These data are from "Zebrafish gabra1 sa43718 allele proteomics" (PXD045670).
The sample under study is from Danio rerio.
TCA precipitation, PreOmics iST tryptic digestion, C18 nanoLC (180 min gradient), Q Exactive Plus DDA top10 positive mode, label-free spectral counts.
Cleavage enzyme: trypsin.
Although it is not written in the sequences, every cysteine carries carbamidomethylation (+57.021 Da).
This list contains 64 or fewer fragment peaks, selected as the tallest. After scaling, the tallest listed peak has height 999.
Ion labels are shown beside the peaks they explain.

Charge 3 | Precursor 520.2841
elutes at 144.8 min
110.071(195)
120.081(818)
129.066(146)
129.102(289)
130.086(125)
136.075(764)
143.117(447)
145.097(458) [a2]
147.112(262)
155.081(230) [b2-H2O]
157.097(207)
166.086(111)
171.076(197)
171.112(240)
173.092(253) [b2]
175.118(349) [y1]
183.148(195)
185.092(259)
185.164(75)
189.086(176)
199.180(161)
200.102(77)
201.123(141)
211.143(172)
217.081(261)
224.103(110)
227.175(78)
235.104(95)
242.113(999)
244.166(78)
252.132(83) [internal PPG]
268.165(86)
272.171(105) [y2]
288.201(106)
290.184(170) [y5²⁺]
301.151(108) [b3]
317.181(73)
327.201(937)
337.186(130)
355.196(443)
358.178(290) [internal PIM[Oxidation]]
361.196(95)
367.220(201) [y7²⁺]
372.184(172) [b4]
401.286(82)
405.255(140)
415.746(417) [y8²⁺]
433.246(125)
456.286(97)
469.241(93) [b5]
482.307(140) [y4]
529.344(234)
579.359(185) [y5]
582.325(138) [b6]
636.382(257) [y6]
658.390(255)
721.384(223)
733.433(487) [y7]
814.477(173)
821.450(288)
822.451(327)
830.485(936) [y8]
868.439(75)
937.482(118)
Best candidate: TAQAPIM[Oxidation]PPGPPIPR
Est. probability: 99%
Also possible: none
Modified residues: oxidation on M7 | Chemical formula: C70H115N19O19S | Theoretical neutral mass: 1557.8337 Da | Precursor mass error: -2.1 ppm | Backbone bonds with an ion: 12 of 14 | Protein match: Titin isoform X1 (ttn.2, A0AC58GHF7) | Residues: 13688-13702 | Species: Danio rerio | Measured neutral mass: 1557.830 Da